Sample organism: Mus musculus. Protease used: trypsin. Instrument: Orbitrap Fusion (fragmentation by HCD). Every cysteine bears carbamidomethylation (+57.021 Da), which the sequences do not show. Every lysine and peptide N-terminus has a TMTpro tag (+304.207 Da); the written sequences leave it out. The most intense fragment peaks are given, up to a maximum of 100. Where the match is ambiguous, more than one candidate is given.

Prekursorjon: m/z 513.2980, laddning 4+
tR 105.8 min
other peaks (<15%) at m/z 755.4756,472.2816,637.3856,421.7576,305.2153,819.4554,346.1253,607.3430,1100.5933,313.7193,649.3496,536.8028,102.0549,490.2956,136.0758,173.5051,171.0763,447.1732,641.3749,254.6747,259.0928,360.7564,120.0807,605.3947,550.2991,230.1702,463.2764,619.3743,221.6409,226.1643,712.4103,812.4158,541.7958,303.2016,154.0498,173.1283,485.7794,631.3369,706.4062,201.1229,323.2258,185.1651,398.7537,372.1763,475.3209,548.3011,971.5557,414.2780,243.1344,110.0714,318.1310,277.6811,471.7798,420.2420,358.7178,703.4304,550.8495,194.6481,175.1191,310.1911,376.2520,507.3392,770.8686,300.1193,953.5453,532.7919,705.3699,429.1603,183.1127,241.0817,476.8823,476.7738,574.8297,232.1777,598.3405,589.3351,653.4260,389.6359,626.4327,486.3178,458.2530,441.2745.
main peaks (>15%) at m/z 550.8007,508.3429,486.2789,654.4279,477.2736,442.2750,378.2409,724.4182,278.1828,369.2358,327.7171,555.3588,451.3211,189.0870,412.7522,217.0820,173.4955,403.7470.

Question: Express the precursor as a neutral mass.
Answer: That works out to 2049.163 Da: (m/z − 1.00728) × 4.

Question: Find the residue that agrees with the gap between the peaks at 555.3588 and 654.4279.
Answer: The match is valine (V): gap 99.0691, residue mass 99.0684.

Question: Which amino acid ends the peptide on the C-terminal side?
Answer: It is lysine (K).

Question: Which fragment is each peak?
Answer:
ion	m/z
immonium E	102.0549
immonium H	110.0714
TS-H2O internal	171.0763
VT-CO internal	173.1283
VT-H2O internal	183.1127
TS internal	189.0870
VT internal	201.1229
SE internal	217.0820
b1^2	221.6409
y1^2	226.1643
EE-H2O internal	241.0817
EL internal	243.1344
y2^2	254.6747
EE internal	259.0928
b2^2	278.1828
TSE-H2O internal	300.1193
intact tag	305.2153
y3-H2O^2	310.1911
TSE internal	318.1310
b3^2	327.7171
SEE internal	346.1253
b4-H2O^2	369.2358
EEL internal	372.1763
b4^2	378.2409
b5-H2O^2	412.7522
a1	414.2780
b5^2	421.7576
b1	442.2750
TSEE internal	447.1732
y1	451.3211
b6-H2O^2	477.2736
b6^2	486.2789
y2	508.3429
b7-H2O^2	541.7958
b7^2	550.8007
b2	555.3588
b8-H2O^2	598.3405
b8^2	607.3430
y3-H2O	619.3743
a3	626.4327
y3	637.3856
b3	654.4279
y4-H2O	706.4062
y4	724.4182
b4	755.4756
b6-H2O	953.5453
b6	971.5557
b7	1100.5933

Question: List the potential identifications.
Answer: HLVTSEELISEGK, 99%

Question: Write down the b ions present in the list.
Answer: b1, b2, b3, b4, b5, b6, b7 and b8.

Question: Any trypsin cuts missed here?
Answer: There are none.

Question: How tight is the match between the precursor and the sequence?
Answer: The theoretical m/z is 513.2974, which gives an error of +1.3 ppm.